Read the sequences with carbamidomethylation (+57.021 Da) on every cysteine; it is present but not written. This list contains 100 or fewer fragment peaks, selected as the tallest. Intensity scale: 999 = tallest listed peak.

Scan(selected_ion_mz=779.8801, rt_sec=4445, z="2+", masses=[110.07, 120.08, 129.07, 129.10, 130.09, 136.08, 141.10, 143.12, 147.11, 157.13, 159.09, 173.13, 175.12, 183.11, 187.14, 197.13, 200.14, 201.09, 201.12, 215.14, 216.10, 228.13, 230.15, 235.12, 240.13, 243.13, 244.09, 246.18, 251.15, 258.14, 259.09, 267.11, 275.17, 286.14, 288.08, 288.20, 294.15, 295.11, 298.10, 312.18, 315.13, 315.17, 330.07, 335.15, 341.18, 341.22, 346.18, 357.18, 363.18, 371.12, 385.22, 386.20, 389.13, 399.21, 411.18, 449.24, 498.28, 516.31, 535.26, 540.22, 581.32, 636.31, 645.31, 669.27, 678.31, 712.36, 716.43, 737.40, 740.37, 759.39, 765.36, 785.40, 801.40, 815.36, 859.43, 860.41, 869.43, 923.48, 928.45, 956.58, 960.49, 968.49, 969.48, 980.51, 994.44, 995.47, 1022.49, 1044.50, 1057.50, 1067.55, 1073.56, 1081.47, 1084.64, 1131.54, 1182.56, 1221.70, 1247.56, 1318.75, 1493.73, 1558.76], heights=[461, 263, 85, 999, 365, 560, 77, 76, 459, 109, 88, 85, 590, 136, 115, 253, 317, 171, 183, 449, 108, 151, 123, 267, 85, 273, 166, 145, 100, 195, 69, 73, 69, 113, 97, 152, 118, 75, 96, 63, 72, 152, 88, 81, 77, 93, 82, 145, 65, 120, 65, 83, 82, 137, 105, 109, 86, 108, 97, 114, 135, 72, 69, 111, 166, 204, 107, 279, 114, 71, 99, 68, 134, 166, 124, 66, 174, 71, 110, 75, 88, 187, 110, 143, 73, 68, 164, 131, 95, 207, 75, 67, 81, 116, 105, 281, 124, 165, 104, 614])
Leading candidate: LAQDSGWGVM[+15.9949]VSHR
Confidence in the match: highly likely
Alternatives: -
Elemental formula: C66H103N21O21S; Theoretical neutral mass: 1557.7358 Da; Bond coverage: 9 of 13; Order not fixed by the main ion series: L1-D4, G6-W7
Annotated peaks:
110.07	H immonium
157.13	a2
159.09	W immonium
175.12	y1
312.18	y2
399.21	y3
411.18	b4-NH3
498.28	y4
581.32	y5-CH4SO
645.31	y5
737.40	y7-CH4SO
801.40	y7
815.36	b8
923.48	y8-CH4SO
969.48	y8-H2O
980.51	y9-CH4SO
1044.50	y9
1131.54	y10
1182.56	y11-CH4SO
1247.56	b12

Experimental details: Sampled organism(s): Schistosoma mansoni. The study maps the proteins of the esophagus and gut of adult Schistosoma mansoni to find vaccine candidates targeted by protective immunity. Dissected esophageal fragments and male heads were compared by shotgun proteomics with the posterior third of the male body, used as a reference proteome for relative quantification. Recorded for this sample: material: male head; time: adult, 45 days after mouse infection; sex: male. Proteins were digested with trypsin.